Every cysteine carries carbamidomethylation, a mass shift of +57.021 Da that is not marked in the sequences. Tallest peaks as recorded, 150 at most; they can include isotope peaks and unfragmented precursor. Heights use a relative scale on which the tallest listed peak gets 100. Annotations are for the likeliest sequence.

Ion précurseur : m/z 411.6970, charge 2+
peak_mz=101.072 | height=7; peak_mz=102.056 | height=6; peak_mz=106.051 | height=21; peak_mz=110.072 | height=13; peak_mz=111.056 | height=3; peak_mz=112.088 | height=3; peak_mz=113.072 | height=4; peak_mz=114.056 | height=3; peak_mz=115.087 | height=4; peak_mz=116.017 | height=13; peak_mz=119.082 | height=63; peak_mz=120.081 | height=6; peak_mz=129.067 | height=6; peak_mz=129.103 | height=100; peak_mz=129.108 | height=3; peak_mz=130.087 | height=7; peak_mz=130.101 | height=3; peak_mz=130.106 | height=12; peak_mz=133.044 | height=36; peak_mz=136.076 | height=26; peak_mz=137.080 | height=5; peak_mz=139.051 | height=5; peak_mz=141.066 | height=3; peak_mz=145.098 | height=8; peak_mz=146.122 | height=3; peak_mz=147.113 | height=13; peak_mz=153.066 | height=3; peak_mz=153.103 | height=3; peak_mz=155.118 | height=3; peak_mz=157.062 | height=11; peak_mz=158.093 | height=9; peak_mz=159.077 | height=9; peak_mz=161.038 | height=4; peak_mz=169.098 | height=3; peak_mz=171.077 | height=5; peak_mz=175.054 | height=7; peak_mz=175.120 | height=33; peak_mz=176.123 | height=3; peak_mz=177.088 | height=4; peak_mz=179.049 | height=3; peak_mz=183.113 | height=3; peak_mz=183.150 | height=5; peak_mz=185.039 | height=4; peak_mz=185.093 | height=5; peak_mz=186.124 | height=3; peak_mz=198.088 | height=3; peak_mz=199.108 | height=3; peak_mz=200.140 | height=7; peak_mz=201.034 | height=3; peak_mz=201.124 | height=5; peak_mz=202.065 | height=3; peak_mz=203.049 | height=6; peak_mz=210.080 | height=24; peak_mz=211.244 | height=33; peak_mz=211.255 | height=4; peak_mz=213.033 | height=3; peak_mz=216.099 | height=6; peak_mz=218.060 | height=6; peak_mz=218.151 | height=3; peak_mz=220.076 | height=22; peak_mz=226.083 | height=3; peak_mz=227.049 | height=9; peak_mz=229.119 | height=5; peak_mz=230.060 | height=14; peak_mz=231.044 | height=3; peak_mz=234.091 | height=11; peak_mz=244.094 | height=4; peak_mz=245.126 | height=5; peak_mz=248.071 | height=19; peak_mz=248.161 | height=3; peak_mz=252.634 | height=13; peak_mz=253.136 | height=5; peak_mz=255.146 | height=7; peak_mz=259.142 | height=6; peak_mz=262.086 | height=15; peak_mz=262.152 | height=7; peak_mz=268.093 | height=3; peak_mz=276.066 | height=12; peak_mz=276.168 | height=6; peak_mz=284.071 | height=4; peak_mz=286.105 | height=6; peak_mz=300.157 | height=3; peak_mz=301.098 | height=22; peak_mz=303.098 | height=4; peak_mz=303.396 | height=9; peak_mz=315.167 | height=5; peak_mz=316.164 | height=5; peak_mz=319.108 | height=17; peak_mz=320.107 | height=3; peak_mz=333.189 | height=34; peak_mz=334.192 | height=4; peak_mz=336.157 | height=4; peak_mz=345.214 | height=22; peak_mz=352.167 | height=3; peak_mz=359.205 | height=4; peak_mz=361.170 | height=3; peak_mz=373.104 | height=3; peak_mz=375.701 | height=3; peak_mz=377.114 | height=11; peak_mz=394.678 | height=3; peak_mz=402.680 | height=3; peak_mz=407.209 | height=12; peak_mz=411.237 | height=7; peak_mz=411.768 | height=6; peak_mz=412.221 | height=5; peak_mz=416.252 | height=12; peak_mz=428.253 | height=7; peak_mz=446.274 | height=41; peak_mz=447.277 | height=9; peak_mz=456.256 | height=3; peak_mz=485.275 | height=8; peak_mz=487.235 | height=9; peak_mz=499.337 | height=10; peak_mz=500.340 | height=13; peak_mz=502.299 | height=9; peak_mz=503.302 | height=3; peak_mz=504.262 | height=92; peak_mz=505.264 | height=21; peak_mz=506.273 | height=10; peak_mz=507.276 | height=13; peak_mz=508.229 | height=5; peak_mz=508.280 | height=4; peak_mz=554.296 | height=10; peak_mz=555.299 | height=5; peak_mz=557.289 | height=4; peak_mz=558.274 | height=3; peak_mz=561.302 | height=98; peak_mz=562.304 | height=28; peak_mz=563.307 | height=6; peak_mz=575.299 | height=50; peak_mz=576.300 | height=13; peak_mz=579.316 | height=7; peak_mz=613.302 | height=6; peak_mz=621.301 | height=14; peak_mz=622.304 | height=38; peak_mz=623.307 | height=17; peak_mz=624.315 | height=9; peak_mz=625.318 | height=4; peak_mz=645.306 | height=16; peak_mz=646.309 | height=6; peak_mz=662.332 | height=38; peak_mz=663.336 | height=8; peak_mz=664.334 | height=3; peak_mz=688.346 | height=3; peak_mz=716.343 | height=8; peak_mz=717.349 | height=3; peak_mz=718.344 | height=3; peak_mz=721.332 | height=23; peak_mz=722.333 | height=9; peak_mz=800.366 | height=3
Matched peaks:
175.120 → y1 +R
262.152 → y2 +S
333.189 → y3 +A
446.274 → y4 +I
561.302 → y5 +D
721.332 → y6 +C
361.170 → y6²⁺
262.086 → b2 +TC
377.114 → b3 +D
158.093 → y1-NH3
245.126 → y2-NH3
316.164 → y3-NH3
352.167 → y6-H2O²⁺
234.091 → a2
300.157 → int DIA
112.088 → imm(R-NH3)
133.044 → imm(C(cam))
176.123 → y1 isotope
334.192 → y3 isotope
447.277 → y4 isotope
562.304 → y5 isotope
563.307 → y5 2nd isotope
722.333 → y6 isotope
Peptide: TCDIASR (prob. 0.90)
Mass error: +11.3 ppm; Matched intensity: 24%; Backbone bonds with an ion: 6 of 6; From protein: GH19483p (Dmel\CG9581, Q9W5W7); Position in protein: 280-286; Protein's organism: Drosophila melanogaster; Measured neutral mass: 821.379 Da; Residues whose order the peaks leave open: none

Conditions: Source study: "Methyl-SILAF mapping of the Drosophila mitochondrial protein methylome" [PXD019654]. Origin (species): Drosophila melanogaster. enzyme=trypsin. Method used for fragmentation: HCD.